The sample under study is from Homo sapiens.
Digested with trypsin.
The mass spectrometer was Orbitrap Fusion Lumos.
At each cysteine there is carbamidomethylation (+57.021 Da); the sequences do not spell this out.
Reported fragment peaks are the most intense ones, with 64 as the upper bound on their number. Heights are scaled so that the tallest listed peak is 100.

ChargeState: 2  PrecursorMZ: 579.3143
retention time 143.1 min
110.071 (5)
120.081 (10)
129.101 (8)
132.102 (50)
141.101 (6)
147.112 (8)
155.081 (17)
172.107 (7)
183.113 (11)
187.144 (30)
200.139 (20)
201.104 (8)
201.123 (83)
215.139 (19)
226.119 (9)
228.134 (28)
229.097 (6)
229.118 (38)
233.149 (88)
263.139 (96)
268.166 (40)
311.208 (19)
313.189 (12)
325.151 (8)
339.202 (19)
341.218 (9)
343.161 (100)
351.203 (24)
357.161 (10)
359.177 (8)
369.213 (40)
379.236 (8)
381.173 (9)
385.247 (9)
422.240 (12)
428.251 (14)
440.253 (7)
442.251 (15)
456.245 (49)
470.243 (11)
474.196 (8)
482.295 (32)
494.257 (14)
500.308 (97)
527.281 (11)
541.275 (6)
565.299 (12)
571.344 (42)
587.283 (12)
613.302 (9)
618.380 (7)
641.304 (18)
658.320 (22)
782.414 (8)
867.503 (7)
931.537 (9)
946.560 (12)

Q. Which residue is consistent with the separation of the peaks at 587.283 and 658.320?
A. A gap of 71.037 fits alanine (A), residue mass 71.037.

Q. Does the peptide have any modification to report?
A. No.

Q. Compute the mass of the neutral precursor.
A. Mass (neutral) 1156.614 Da, computed as (m/z − 1.00728) × 2.

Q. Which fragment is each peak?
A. y1 +I 132.102, y2 +T 233.149, y5 +PGL 500.308, y6 +A 571.344, b2 +DL 229.118, b3 +N 343.161, b4 +L 456.245, b5 +M 587.283, b6 +A 658.320, y2-H2O 215.139, y4-H2O 385.247, y5-H2O 482.295, b3-H2O 325.151, a2 201.123, a4 428.251, int PG 155.081, int LN-CO 200.139, int APG 226.119, int LN 228.134, int PGL 268.166, int APGL 339.202, int LNL 341.218, int MAPG 357.161, int NLM 359.177, int PGLT 369.213

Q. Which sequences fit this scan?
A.
1. DLNLMAPGLTI: firm

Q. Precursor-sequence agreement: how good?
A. Referenced to the computed m/z of 579.3154, the error is -1.9 ppm.